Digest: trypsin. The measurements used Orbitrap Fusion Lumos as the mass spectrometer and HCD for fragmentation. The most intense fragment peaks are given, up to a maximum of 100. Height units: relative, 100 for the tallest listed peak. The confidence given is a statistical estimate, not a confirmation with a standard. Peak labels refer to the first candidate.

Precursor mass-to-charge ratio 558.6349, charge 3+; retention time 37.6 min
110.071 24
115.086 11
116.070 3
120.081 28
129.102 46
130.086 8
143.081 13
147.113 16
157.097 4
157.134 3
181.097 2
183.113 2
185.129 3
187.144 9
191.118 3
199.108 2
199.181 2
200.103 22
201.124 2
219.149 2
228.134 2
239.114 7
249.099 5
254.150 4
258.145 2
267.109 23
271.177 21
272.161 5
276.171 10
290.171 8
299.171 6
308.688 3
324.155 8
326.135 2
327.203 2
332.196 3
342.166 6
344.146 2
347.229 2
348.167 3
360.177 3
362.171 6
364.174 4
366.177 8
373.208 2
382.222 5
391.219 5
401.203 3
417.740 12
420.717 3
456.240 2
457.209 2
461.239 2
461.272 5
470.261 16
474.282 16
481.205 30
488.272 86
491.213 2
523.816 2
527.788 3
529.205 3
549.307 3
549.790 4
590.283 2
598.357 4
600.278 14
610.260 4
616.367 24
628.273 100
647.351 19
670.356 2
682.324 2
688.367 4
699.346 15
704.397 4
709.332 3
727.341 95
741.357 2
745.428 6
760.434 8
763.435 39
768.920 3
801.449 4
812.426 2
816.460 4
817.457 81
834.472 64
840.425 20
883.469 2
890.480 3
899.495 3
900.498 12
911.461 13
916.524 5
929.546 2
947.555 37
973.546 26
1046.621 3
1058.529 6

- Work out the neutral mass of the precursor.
  1672.883 Da = 3 × (m/z − 1.00728).

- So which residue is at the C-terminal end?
  Lysine, i.e. K.

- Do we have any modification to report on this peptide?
  Yes, specifically methylation on E13.

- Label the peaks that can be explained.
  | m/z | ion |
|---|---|
| 628.273 | b5+ |
| 727.341 | b6+ |
| 488.272 | y4+ |
| 834.472 | y7+ |
| 129.102 | y1-H2O+ |
| 763.435 | y6+ |
| 947.555 | y8+ |
| 481.205 | b4+ |
| 120.081 | F immonium |
| 110.071 | H immonium |
| 616.367 | y5+ |
| 267.109 | b2+ |
| 840.425 | b7+ |
| 470.261 | y4-H2O+ |
| 474.282 | y8++ |
| 147.113 | y1+ |
| 699.346 | a6+ |
| 600.278 | a5+ |
| 911.461 | b8+ |
| 417.740 | y7++ |
| 276.171 | int. FK |
| 130.086 | y1-NH3+ |
| 366.177 | b3+ |
| 290.171 | y2+ |
| 324.155 | int. PTE[+14.0157]-H2O |
| 239.114 | a2+ |
| 342.166 | int. PTE[+14.0157] |
| 1058.529 | b9+ |
| 745.428 | y6-H2O+ |
| 362.171 | int. VDF |
| 382.222 | y6++ |
| 272.161 | y2-H2O+ |
| 391.219 | y3+ |
| 249.099 | b2-H2O+ |
| 598.357 | y5-H2O+ |
| 816.460 | y7-H2O+ |
| 364.174 | b6++ |
| 610.260 | b5-H2O+ |
| 704.397 | y12++ |
| 709.332 | b6-H2O+ |
| 185.129 | int. LA |
| 768.920 | y13++ |
| 1046.621 | y9+ |
| 157.134 | int. LA-CO |
| 308.688 | y5++ |
| 348.167 | b3-H2O+ |
| 420.717 | b7++ |
| 332.196 | int. LAF |
| 344.146 | int. EVD |
| 491.213 | int. EVDF |
| 812.426 | a7+ |
| 929.546 | y8-H2O+ |
| 199.108 | int. PT |
| 883.469 | a8+ |
| 181.097 | int. PT-H2O |
| 523.816 | y9++ |
| 456.240 | b8++ |
| 327.203 | int. KPT |
| 461.239 | int. VDFV |
| 326.135 | int. EVD-H2O |
| 373.208 | y3-H2O+ |

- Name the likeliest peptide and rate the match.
  HEVDFVLAFKPTE[+14.0157]K (90%)